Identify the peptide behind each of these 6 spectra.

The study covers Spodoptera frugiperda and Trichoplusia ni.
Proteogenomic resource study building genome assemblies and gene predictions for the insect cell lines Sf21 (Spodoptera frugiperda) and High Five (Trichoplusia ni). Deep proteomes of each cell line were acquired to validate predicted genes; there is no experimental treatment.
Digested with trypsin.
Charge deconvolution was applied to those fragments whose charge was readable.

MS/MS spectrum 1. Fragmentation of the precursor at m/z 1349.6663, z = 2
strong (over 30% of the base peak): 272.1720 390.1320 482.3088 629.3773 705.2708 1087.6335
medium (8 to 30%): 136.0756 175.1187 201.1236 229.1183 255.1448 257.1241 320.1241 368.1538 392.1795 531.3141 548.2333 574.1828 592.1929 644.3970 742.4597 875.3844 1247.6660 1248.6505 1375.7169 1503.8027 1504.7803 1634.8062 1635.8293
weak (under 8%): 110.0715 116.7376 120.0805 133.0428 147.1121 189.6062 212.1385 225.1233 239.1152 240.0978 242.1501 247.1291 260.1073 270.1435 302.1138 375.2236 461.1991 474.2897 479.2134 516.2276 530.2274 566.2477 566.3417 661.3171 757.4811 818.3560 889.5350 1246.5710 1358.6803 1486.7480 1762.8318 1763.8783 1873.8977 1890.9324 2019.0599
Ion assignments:
  120.0805 imm(F)
  133.0428 imm(C(cam))
  136.0756 imm(Y)
  175.1187 y1
  201.1236 a2
  229.1183 b2
  242.1501 int. LQ
  255.1448 y2-NH3
  257.1241 int. QQ
  260.1073 int. QM
  272.1720 y2
  392.1795 b3
  461.1991 b4-H2O
  479.2134 b4
  482.3088 y4
  516.2276 int. QQQM
  548.2333 b5-H2O
  566.2477 b5
  629.3773 y5
  661.3171 b6-H2O
  742.4597 y6
  889.5350 y7
  1087.6335 y9
  1247.6660 y10
  1358.6803 y11-NH3
  1375.7169 y11
  1486.7480 y12-NH3
  1634.8062 y13
  1873.8977 y15-NH3
  1890.9324 y15
Proposed sequence: DIYSSLQQQMQQC[+57.0215]PTFLFPLPR picked at isotope +1 (confidence 0.99)
Mods: carbamidomethylation on C13; Intensity explained: 61%; Bonds covered: 15 of 21; Residues the ladder does not order: D1-I2, L6-Q7, M10-Q11, P14-T15, P19-L20

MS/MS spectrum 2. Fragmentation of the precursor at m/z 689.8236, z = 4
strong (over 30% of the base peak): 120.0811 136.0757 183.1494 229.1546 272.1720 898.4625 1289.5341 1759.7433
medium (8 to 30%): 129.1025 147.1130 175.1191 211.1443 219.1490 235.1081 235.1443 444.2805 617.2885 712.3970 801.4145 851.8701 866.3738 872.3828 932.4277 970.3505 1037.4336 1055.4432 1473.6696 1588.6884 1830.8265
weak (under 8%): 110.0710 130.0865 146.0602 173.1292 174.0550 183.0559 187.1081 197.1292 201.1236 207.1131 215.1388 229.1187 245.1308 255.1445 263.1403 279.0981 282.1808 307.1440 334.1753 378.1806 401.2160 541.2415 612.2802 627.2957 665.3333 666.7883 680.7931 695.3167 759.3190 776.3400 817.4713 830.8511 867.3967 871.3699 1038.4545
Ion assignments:
  120.0811 imm(F)
  136.0757 imm(Y)
  175.1191 y1
  183.1494 int. PI-CO
  197.1292 int. VP
  201.1236 int. ID-CO
  211.1443 int. PI
  229.1187 int. ID
  235.1443 a2
  245.1308 b2-H2O
  255.1445 y2-NH3
  263.1403 b2
  272.1720 y2
  282.1808 int. PIA
  401.2160 y3
  617.2885 y5
  627.2957 int. PIASEE
  801.4145 y7
  867.3967 y16 2+
  898.4625 y8
  1289.5341 b10
  1473.6696 b12
  1588.6884 b13
  1759.7433 b15
Proposed sequence: VYQNFIEEIDAIDNGVPIASEEPR with a calcium ion in place of two protons (+37.947 Da) (unlocalised) (confidence 0.90)

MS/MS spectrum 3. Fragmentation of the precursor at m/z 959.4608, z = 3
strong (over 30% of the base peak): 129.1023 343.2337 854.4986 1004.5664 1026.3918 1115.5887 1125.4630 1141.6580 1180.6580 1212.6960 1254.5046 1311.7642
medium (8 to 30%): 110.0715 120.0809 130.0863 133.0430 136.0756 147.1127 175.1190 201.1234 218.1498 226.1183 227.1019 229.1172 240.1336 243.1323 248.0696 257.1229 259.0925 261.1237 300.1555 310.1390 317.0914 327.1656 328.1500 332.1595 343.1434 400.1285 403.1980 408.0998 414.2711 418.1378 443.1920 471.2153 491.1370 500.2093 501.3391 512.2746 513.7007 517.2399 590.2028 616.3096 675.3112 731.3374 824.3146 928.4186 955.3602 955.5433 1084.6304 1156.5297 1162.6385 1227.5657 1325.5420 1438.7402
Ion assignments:
  129.1023 y1-H2O
  130.0863 y1-NH3
  147.1127 y1
  300.1555 int. AVE
  310.1390 int. TPE-H2O
  327.1656 int. PQT
  328.1500 int. TPE
  343.2337 y3
  414.2711 y4
  512.2746 int. PETLA
  513.7007 b8 2+
  824.3146 b6
  854.4986 y8
  928.4186 b8-H3PO4
  955.3602 b7
  955.5433 y9
  1026.3918 b8
  1125.4630 b9
  1156.5297 b10-H3PO4
  1162.6385 y11-H2O
  1180.6580 y11
  1227.5657 b11-H3PO4
  1254.5046 b10
  1325.5420 b11
  1438.7402 y13
Proposed sequence: REES[+79.9663]LEMAVEAIEEPQTPETLAPVK (confidence 0.90)
Mods: phosphorylation on S4; Intensity explained: 47%; Bonds covered: 13 of 24; Residues the ladder does not order: R1-E6, P15-Q16, P18-L21, P23-V24

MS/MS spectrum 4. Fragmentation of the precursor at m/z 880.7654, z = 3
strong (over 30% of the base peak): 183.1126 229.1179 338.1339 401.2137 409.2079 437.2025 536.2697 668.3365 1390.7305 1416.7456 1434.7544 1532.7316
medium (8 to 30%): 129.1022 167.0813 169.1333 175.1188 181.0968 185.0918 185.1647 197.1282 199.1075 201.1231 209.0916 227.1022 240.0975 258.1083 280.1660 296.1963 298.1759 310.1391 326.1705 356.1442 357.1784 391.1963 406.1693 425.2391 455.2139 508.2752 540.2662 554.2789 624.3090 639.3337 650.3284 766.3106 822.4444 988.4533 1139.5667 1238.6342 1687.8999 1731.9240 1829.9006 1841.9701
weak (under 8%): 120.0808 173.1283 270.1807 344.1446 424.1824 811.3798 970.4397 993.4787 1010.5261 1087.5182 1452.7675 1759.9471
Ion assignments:
  167.0813 int. PS-H2O
  169.1333 int. PV-CO
  173.1283 int. SI-CO
  175.1188 y1
  183.1126 int. SI-H2O
  185.0918 int. PS
  197.1282 int. PV
  199.1075 a2
  201.1231 int. SI
  209.0916 b2-H2O
  227.1022 b2
  229.1179 int. EV
  240.0975 int. EQ-H2O
  258.1083 int. EQ
  280.1660 int. PSI-H2O
  296.1963 int. PVV
  298.1759 int. PSI
  326.1705 int. PEV
  338.1339 b3-H2O
  344.1446 int. VED
  356.1442 b3
  357.1784 int. VEQ
  401.2137 y3
  425.2391 int. PEVV
  437.2025 b4-H2O
  455.2139 b4
  536.2697 b5-H2O
  540.2662 int. PVVED
  554.2789 b5
  639.3337 int. PVVEDV
  668.3365 y6-H3PO4
  766.3106 y6
  811.3798 b7
  993.4787 y8
  1010.5261 y9-H3PO4
  1139.5667 y10-H3PO4
  1238.6342 y11-H3PO4
  1434.7544 y13-H3PO4
  1532.7316 y13
  1731.9240 y16-H3PO4
  1829.9006 y16
Proposed sequence: EPEVVEQPSIPVVEDVKPTS[+79.9663]PER (confidence 0.90); EPEVVEQPSIPVVEDVKPT[+79.9663]SPER (confidence 0.10)
These differ only in where the modification sits.
Mods: phosphorylation on S20; Intensity explained: 73%; Bonds covered: 10 of 22; Residues the ladder does not order: E1-P2, E6-Q7, P8-I10, P11-D15, V16-K17, P18-S20, P21-E22

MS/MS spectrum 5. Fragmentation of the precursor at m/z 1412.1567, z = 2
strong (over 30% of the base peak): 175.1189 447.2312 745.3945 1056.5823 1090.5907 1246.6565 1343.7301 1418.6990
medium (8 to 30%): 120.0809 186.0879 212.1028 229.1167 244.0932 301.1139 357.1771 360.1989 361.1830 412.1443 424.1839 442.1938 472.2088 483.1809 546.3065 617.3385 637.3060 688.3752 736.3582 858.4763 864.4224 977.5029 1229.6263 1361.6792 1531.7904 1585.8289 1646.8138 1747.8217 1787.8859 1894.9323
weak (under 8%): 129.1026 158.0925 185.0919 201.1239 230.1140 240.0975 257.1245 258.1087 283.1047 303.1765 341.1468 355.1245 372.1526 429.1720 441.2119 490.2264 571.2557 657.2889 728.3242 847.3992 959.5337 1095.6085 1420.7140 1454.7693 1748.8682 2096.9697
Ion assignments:
  120.0809 imm(F)
  158.0925 y1-NH3
  175.1189 y1
  186.0879 int. GGA
  201.1239 a2
  229.1167 b2
  257.1245 int. GQA
  301.1139 int. QDG
  303.1765 y3
  357.1771 b3
  360.1989 y4
  372.1526 int. DGQA
  429.1720 int. QDGQ
  447.2312 y5
  472.2088 b4
  546.3065 y6
  617.3385 y7
  657.2889 b6
  688.3752 y8
  728.3242 b7
  745.3945 y9
  858.4763 y10
  959.5337 y11
  1056.5823 y12
Proposed sequence: VEQDGQASDFTDIGDWPTLGAAVSGGAR picked at isotope +3 (confidence 0.99)
Mods: none; Intensity explained: 43%; Bonds covered: 16 of 27; Residues the ladder does not order: V1-E2, G5-Q6, S8-W16, G26-A27

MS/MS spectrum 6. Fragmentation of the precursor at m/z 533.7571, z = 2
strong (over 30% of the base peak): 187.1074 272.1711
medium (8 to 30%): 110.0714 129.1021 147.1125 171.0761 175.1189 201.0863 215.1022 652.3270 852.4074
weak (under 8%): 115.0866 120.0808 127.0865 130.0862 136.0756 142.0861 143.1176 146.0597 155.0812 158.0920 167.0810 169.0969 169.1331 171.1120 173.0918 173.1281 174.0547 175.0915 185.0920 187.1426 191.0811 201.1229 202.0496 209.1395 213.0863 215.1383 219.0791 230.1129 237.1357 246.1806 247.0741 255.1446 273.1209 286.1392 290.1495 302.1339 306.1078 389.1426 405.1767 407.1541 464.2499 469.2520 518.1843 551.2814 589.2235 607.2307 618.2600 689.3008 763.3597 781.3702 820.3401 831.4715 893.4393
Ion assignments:
  129.1021 y1-H2O
  130.0862 y1-NH3
  143.1176 int. VA-CO
  147.1125 y1
  171.1120 int. VA
  173.0918 int. AE-CO
  187.1074 a2
  201.0863 int. AE
  215.1022 b2
  246.1806 y2
  286.1392 b3
  302.1339 int. AET
  306.1078 int. SW[+31.9898]
  389.1426 int. TSW[+31.9898]-H2O
  405.1767 int. SW[+31.9898]V
  407.1541 int. TSW[+31.9898]
  464.2499 y3
  551.2814 y4
  652.3270 y5
  763.3597 y6-H2O
  781.3702 y6
  852.4074 y7
Proposed sequence: DVAETSW[+31.9898]VK (confidence 0.90)
Mods: dioxidation on W7; Intensity explained: 53%; Bonds covered: 7 of 8; Residues the ladder does not order: D1-V2